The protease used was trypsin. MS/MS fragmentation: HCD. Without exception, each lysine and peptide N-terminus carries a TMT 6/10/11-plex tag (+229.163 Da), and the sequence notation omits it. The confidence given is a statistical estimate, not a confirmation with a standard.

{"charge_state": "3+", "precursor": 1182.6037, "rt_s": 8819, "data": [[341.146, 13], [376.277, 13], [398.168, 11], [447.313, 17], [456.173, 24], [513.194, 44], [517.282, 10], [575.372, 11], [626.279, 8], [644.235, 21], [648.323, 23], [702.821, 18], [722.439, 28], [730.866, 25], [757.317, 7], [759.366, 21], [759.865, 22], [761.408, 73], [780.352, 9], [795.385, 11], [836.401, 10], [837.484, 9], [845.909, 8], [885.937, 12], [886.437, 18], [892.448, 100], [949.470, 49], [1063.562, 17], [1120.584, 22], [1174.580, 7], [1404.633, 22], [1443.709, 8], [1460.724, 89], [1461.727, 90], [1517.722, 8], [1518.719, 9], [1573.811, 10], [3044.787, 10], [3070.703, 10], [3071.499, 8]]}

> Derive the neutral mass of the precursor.
From (m/z − 1.00728) × 3 we get 3544.789 Da.

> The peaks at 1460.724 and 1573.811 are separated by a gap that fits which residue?
Between the peaks lies a gap of 113.087, matching leucine or isoleucine (L/I), for which the residue mass is 113.084.

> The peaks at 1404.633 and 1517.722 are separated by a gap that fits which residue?
Delta = 113.089; match: leucine or isoleucine (L/I) (residue mass 113.084).

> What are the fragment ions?
341.146 (int PQD), 376.277 (y1), 398.168 (int GPQD), 447.313 (y2), 456.173 (int PQDD), 517.282 (b3), 575.372 (y3), 648.323 (b4), 722.439 (y4), 730.866 (y11++), 761.408 (b5), 892.448 (b6), 949.470 (b7), 1063.562 (y7), 1120.584 (y8), 1174.580 (b9), 1404.633 (b11), 1443.709 (y11-NH3), 1460.724 (y11), 1461.727 (y11 13C), 1517.722 (b12), 1518.719 (b12 13C), 1573.811 (y12)

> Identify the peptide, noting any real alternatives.
SAEMIMGPQDDIATVALLPNEGPEDFQAK - confident